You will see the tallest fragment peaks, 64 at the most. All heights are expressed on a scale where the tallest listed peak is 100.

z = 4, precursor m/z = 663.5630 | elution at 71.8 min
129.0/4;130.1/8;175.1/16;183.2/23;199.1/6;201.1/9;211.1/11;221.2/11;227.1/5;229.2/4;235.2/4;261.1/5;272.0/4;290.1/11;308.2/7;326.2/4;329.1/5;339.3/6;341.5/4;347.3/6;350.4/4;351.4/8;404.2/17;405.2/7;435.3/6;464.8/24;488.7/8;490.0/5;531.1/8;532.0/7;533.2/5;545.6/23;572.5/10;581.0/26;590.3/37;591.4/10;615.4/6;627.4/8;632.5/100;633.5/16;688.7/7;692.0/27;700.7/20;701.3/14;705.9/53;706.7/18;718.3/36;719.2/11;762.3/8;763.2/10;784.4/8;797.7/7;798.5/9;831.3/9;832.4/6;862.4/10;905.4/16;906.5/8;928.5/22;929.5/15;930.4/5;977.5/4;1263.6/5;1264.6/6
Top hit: AAFEAHPHDIACFIAEPIQGEGGDR
Estimated probability: 0.99
Other possibilities: none found
PTMs: none
Formula: C116H171N33O37S
Calculated mass: 2650.2234 Da
Mass error: -0.2 ppm
Bonds covered: 12 of 24
Neutral mass: 2650.223 Da
Annotated peaks:
ion	m/z
y1	175.1
y2 or b3	290.1
y3-H2O	329.1
y3	347.3
y4	404.2
y9^2	464.8
b9^2	488.7
b11^2	581.0
y6	590.3
y6 isotope	591.4
b6	627.4
b12^2	632.5
y7-NH3	701.3
b13^2	705.9
y7	718.3
y7 isotope	719.2
b14^2	762.3
y8 or y23-H2O^3	831.3
b16^2	862.4
y9	928.5
y9 isotope	929.5
b12	1263.6

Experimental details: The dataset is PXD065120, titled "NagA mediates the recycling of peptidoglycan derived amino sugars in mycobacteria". The sample derives from Mycolicibacterium smegmatis. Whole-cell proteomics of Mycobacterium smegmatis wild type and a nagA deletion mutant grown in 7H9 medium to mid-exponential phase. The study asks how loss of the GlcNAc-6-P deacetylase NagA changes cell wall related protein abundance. Experimental condition: material: whole cells; medium: Middlebrook 7H9; time: mid-exponential phase (OD600 0.8); genotype: wild type. Protease for the digest: trypsin. Which instrument? Orbitrap Fusion. Fragment tolerance: 0.5 m/z.